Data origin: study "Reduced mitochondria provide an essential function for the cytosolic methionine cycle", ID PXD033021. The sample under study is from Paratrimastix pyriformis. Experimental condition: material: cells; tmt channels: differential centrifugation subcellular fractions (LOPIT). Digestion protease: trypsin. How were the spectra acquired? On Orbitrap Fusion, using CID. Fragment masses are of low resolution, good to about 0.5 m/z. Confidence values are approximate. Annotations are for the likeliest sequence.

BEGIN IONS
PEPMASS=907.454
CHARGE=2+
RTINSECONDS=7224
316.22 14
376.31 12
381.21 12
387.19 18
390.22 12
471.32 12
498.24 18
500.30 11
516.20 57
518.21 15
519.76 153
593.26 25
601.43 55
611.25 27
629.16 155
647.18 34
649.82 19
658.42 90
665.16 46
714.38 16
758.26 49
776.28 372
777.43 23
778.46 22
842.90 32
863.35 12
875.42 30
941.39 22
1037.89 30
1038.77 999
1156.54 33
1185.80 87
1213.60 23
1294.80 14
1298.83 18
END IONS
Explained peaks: y7 = 1038.77, b7 = 776.28, b6 = 629.16, y7^2+ = 519.76, y4 = 658.42, y8 = 1185.80, b5 = 516.20, y3 = 601.43, b7-H2O = 758.26, b10 = 1156.54, y13^2+ = 842.90, b6-H2O = 611.25, y8^2+ = 593.26, b11 = 1213.60, b7 isotope = 777.43, y6 = 941.39, b4 = 387.19, b5-H2O = 498.24, y1 = 376.31
Plausible peptides: {"(+42.01)-SEGAELM(+15.99)PPWGPQK(+229.16)": 0.99}
Molecular formula: C78[13C]4H125N18[15N]O25S | Monoisotopic mass: 1812.8919 Da | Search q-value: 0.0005 | Species: Paratrimastix pyriformis | Residues the ladder does not order: E2-A4, P9-W10, P12-Q13